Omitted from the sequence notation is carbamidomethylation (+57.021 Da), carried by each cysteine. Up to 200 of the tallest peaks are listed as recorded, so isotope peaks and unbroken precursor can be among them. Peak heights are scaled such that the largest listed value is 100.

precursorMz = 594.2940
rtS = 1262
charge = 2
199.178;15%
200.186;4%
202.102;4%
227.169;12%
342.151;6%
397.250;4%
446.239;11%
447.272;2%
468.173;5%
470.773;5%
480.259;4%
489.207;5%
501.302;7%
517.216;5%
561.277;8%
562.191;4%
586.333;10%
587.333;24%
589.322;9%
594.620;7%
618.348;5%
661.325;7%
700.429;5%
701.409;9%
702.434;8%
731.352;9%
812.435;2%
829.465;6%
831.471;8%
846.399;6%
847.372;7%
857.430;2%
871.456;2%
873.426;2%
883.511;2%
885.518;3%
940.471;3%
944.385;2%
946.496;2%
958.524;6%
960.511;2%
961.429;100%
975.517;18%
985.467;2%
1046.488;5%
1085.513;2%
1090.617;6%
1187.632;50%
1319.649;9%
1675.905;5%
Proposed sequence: LIDDAVDEAAR
Reliability: 0.99
Elemental formula: C49H82N14O20 | Error: -8.0 ppm | Cleavages seen: 5 of 10 | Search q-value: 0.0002 | From protein: Peptidyl-tRNA hydrolase (pth, A6TAP7) | Residues: 161-171 | Order not fixed by the main ion series: A5-V6, E8-R11
Ion assignments: y9 at 961.429; a2 at 199.178; b2 at 227.169; y4 at 446.239; y7 at 731.352; y5 at 561.277; y8 at 846.399; a2 isotope at 200.186; y9-17 at 944.385

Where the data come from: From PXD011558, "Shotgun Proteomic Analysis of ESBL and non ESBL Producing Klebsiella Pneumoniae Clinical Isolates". Species: Klebsiella pneumoniae subsp. pneumoniae KP5-1. Shotgun proteomics of clinical Klebsiella pneumoniae isolates, comparing isolates that produce extended-spectrum beta-lactamase (ESBL) with non-producers. Cleaved with trypsin. Analysis was carried out on TripleTOF 5600.